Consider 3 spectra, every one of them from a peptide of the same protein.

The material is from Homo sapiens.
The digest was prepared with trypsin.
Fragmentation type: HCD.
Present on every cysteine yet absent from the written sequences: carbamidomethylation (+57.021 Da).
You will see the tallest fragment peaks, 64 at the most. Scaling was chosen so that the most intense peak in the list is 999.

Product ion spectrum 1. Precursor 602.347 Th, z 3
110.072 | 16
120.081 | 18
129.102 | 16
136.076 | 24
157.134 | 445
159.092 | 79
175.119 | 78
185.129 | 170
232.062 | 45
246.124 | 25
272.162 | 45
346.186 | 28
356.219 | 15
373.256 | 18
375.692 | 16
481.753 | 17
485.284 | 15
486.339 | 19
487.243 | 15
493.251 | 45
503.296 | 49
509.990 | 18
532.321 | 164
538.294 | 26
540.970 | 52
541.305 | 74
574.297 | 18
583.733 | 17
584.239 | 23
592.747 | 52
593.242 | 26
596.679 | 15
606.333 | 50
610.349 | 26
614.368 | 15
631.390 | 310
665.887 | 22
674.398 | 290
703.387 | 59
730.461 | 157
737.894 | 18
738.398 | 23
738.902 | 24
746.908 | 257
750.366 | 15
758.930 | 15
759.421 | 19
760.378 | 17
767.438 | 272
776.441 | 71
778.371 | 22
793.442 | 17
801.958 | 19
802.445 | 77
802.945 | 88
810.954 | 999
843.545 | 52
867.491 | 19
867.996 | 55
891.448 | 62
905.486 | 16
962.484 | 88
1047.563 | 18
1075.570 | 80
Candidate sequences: {"ALSWGRYQLVVTQRK": "99%"}
Annotation: 129.10 y1-H2O | 136.08 Imm-Y | 157.13 a2 | 159.09 Imm-W | 185.13 b2 | 272.16 b3 | 481.75 b8++ | 485.28 int(VTQR) | 487.24 int(SWGR) | 532.32 y4 | 538.29 b9++ | 540.97 y13+++ | 541.31 y13+++ iso1 | 614.37 y5-NH3 | 631.39 y5 | 665.89 y11-NH3++ | 674.40 y11++ | 730.46 y6 | 758.93 y12-NH3++ | 767.44 y12++ | 801.96 y13-H2O++ | 802.45 y13-NH3++ | 802.95 y13-NH3++ iso1 | 810.95 y13++ | 843.55 y7 | 867.49 y14++ | 962.48 b8 | 1075.57 b9

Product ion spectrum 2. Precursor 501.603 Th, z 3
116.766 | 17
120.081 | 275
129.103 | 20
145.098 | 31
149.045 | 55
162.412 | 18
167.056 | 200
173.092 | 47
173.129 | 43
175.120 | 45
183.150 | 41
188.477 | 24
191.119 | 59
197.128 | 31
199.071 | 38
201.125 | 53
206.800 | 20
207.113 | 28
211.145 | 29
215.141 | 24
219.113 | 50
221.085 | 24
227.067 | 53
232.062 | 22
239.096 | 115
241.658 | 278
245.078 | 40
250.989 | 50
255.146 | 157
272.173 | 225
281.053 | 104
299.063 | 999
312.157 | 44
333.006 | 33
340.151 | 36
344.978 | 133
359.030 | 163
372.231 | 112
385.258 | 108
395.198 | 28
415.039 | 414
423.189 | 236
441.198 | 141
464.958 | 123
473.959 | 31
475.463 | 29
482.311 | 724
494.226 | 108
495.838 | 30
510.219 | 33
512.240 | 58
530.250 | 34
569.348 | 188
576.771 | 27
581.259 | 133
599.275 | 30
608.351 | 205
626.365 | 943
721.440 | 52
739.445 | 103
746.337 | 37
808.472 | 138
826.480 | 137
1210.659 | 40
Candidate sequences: {"EDLTAFSLGSPLPR": "99%"}
Annotation: 120.08 Imm-F | 145.10 int(TA-CO) | 173.09 int(TA) | 173.13 int(SL-CO) | 175.12 y1 | 183.15 int(PL-CO) | 191.12 int(AF-CO) | 197.13 int(LT-H2O) | 201.13 int(SL) | 211.15 int(PL) | 215.14 int(LT) | 219.11 int(AF) | 227.07 b2-H2O | 241.66 y4++ | 245.08 b2 | 255.15 y2-NH3 | 272.17 y2 | 340.15 b3-H2O | 385.26 y3 | 441.20 b4-H2O | 482.31 y4 | 512.24 b5-H2O | 530.25 b5 | 569.35 y5 | 608.35 y6-H2O | 626.37 y6 | 721.44 y7-H2O | 739.45 y7 | 746.34 b7-H2O | 808.47 y8-H2O | 826.48 y8

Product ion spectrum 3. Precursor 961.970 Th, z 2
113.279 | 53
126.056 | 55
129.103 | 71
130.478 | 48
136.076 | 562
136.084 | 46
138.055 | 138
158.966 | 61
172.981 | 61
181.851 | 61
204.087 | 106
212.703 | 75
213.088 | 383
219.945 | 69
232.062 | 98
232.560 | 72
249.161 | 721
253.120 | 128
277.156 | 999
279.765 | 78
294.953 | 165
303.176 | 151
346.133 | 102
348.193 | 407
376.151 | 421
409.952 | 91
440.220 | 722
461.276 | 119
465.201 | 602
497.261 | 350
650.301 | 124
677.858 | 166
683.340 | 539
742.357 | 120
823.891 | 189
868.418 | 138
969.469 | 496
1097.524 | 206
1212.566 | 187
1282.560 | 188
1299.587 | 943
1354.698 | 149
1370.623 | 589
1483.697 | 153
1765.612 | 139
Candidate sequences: {"YLYLASN(deam)QTNAWGHQR": "90%", "YLYLASNQ(deam)TNAWGHQR": "10%"}
Positional isomers that this scan does not fully resolve.
Annotation under the best match: 136.08 Imm-Y | 249.16 a2 | 277.16 b2 | 303.18 y2 | 348.19 int(YLA) | 440.22 b3 | 461.28 int(LYLA) | 497.26 y4 | 650.30 y11++ | 683.34 y5 | 742.36 y13++ | 823.89 y14++ | 868.42 y7 | 969.47 y8 | 1097.52 y9 | 1212.57 y10 | 1282.56 y11-NH3 | 1299.59 y11 | 1370.62 y12 | 1483.70 b13

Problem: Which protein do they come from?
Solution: Amine oxidase [copper-containing] 2 (AOC2, O75106).

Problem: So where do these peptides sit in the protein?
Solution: EDLTAFSLGSPLPR (568-581), YLYLASNQTNAWGHQR (582-597), ALSWGRYQLVVTQRK (620-634).

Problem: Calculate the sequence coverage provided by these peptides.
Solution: Covered: 45 of 756 residues = 6%.